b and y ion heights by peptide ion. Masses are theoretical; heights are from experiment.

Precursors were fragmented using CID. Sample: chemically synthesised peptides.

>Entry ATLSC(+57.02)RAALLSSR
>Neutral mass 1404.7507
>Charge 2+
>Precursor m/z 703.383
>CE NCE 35
No., m/z, Int. (%), Ion
1, 717.425, 100, y7
2, 1057.582, 88, b10
3, 646.388, 77, y6
4, 944.498, 71, b9
5, 575.351, 51, y5
6, 462.267, 48, y4
7, 689.340, 46, b6
8, 1231.646, 45, b12
9, 831.414, 41, b8
10, 349.183, 36, y3
11, 1144.614, 33, b11
12, 617.340, 29, y11^2+
13, 517.282, 20, y9^2+
14, 667.864, 18, y12^2+
15, 560.798, 17, y10^2+
16, 760.377, 15, b7
17, 262.151, 11, y2
18, 437.267, 10, y8^2+
19, 873.526, 9, y8
20, 529.295, 8, b10^2+
21, 472.753, 7, b9^2+
22, 616.327, 7, b12^2+
23, 373.208, 6, b4
24, 533.239, 5, b5
25, 1033.557, 4, y9
26, 286.176, 4, b3
27, 416.211, 4, b8^2+
28, 1120.589, 3, y10
29, 1233.673, 3, y11
30, 359.216, 2, y7^2+
31, 345.174, 2, b6^2+
32, 380.692, 1, b7^2+
END

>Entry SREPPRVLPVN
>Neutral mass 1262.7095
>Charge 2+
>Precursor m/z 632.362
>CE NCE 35
No., m/z, Int. (%), Ion
1, 891.541, 100, y8
2, 373.183, 64, b3
3, 566.335, 33, b10^2+
4, 244.140, 29, b2
5, 588.846, 25, y10^2+
6, 1020.584, 22, y9
7, 541.334, 19, y5
8, 468.275, 17, b8^2+
9, 329.182, 14, y3
10, 362.198, 12, b6^2+
11, 723.390, 11, b6
12, 442.266, 9, y4
13, 446.274, 8, y8^2+
14, 470.236, 6, b4
15, 794.488, 5, y7
16, 935.542, 4, b8
17, 1131.663, 4, b10
18, 397.748, 4, y7^2+
19, 510.795, 3, y9^2+
20, 697.436, 2, y6
21, 822.458, 2, b7
22, 284.148, 1, b5^2+
23, 232.129, 1, y2
24, 1032.595, 1, b9
25, 349.221, 1, y6^2+
END

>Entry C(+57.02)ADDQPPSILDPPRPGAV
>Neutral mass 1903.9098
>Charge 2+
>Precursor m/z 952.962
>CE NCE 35
No., m/z, Int. (%), Ion
1, 693.404, 100, y7
2, 1212.520, 48, b11
3, 1315.737, 45, y13
4, 808.431, 17, y8
5, 921.515, 16, y9
6, 590.188, 14, b5
7, 658.372, 13, y13^2+
8, 1097.493, 9, b10
9, 894.423, 9, b17^2+
10, 1218.684, 8, y12
11, 984.409, 7, b9
12, 837.428, 7, y16^2+
13, 1034.599, 4, y10
14, 830.393, 4, b15^2+
15, 858.904, 3, b16^2+
16, 722.401, 3, y14^2+
17, 871.325, 3, b8
18, 596.352, 3, y6
19, 1562.727, 3, b14
20, 462.129, 3, b4
21, 343.198, 2, y4
22, 1121.631, 2, y11
23, 687.240, 2, b6
24, 1443.795, 2, y14
25, 347.102, 1, b3
26, 499.299, 1, y5
27, 784.293, 1, b7
28, 1558.822, 1, y15
29, 1673.849, 1, y16
30, 1406.626, 1, b13
31, 561.319, 1, y11^2+
32, 461.261, 1, y9^2+
33, 1309.573, 1, b12
34, 1659.780, 1, b15
END

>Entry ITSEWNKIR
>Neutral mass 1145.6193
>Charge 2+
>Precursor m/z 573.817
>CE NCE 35
No., m/z, Int. (%), Ion
1, 466.751, 100, y7^2+
2, 517.275, 97, y8^2+
3, 932.495, 66, y7
4, 716.420, 43, y5
5, 530.341, 20, y4
6, 845.463, 16, y6
7, 972.515, 12, b8
8, 288.203, 10, y2
9, 1033.542, 9, y8
10, 215.139, 8, b2
11, 358.714, 7, y5^2+
12, 416.298, 7, y3
13, 175.119, 5, y1
14, 859.431, 4, b7
15, 423.235, 4, y6^2+
16, 431.214, 3, b4
17, 617.293, 2, b5
18, 731.336, 2, b6
19, 302.171, 1, b3
20, 486.761, 1, b8^2+
21, 430.219, 1, b7^2+
END

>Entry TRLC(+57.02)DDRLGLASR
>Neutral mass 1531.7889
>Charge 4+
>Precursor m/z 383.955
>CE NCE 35
No., m/z, Int. (%), Ion
1, 544.269, 100, b9^2+
2, 333.188, 62, y3
3, 600.811, 53, b10^2+
4, 425.887, 51, y11^3+
5, 501.770, 49, y9^2+
6, 444.257, 32, y8^2+
7, 262.151, 31, y2
8, 252.150, 21, y5^2+
9, 258.156, 19, b2
10, 258.164, 19, y7^3+
11, 371.240, 17, b3
12, 581.785, 13, y10^2+
13, 453.566, 11, b12^3+
14, 446.272, 11, y4
15, 363.182, 10, b9^3+
16, 167.098, 9, y3^2+
17, 477.921, 8, y12^3+
18, 323.652, 7, b5^2+
19, 266.139, 7, b4^2+
20, 334.849, 5, y9^3+
21, 306.480, 5, b7^3+
22, 459.217, 4, b7^2+
23, 223.640, 4, y4^2+
24, 388.193, 4, y10^3+
25, 503.294, 3, y5
26, 531.271, 3, b4
27, 638.327, 3, y11^2+
28, 175.119, 3, y1
29, 129.582, 2, b2^2+
30, 400.877, 2, b10^3+
31, 646.298, 2, b5
32, 515.759, 2, b8^2+
33, 636.330, 2, b11^2+
34, 186.124, 2, b3^2+
35, 386.743, 1, y7^2+
36, 344.175, 1, b8^3+
37, 424.556, 1, b11^3+
38, 616.378, 1, y6
39, 761.325, 1, b6
END